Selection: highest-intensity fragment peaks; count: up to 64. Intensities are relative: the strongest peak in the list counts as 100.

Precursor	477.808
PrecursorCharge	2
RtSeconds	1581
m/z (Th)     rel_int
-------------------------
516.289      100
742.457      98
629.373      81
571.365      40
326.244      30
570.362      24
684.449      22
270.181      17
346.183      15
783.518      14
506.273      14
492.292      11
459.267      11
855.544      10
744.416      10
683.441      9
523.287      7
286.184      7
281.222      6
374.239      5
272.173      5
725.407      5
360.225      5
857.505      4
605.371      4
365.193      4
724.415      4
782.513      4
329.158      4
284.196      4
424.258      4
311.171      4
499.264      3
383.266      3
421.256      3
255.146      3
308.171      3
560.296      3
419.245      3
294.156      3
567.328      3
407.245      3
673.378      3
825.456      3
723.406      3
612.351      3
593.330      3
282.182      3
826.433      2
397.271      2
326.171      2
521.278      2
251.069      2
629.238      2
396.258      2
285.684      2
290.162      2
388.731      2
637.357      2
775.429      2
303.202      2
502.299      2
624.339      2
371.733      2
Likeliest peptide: VLLLGLGNR
Est. probability: 99%
Modified residues: none
Chemical formula: C43H79N13O11
Monoisotopic mass: 953.6022 Da
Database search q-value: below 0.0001
Protein: Probable cytosol aminopeptidase (pepA, A0AAE6G379)
Protein positions: 76-84
Precursor neutral mass: 953.601 Da
Order not shown by the fragments: G7-R9
Assigned peaks: y3 at 346.183; y4 at 459.267; y5 at 516.289; y6 at 629.373; y7 at 742.457; y7^2 at 371.733; y8 at 855.544; b3 at 326.244; y3-NH3 at 329.158; y5-NH3 at 499.264; y6-NH3 at 612.351; LLG internal at 284.196
Probably co-isolated: HAVIALTSIYGVGK/3 at m/z 476.95, with y3 at 303.202; b3 at 308.171; y4 at 360.225; b4 at 421.256; b5 at 492.292; y5 at 523.287; y7 at 723.406

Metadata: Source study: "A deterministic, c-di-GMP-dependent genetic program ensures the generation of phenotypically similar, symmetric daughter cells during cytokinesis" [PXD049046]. Species of origin: Myxococcus xanthus. Sample details: material: cells; treatment: biotin 100 µM and cephalexin 35 µg/ml; time: 4 h; medium: 1% CTT liquid medium; extract: streptavidin enrichment of biotinylated proteins, on-bead tryptic digest. Digest: trypsin. Mass spectrometer Orbitrap Exploris 480, fragmentation HCD.